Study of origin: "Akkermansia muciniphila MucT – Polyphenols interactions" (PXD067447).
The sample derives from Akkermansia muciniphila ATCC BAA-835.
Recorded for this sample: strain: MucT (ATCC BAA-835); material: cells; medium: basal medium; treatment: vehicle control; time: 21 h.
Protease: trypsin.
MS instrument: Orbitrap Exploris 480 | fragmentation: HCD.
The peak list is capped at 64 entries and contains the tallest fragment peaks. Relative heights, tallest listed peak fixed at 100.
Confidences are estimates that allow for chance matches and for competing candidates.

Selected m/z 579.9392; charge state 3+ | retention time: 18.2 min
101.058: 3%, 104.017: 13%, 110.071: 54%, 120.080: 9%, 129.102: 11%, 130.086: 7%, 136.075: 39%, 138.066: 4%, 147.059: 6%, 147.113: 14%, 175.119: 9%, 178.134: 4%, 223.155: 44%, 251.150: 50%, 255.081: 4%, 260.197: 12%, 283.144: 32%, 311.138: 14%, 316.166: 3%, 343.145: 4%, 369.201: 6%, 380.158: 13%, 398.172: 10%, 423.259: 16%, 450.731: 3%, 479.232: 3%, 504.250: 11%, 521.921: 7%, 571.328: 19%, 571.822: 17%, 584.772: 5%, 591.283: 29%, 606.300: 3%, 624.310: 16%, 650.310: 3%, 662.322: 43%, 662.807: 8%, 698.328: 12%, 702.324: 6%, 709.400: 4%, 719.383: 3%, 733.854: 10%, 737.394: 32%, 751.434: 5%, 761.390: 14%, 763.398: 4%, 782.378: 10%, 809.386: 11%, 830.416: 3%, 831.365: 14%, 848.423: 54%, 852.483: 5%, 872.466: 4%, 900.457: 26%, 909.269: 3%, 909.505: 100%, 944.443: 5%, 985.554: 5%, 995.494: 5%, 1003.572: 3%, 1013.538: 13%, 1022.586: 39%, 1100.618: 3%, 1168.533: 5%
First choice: C(pam)PAAGVSHIEMGMAHR (medium, 75%)
Fragment ions: 175.12: y1, 702.32: y6, 831.37: y7, 944.44: y8, 1168.53: y10, 584.77: y10++, 662.81: y12++, 698.33: y13++, 733.85: y14++, 782.38: y15++, 521.92: y15+++, 343.15: b3, 147.06: a1, 110.07: imm. H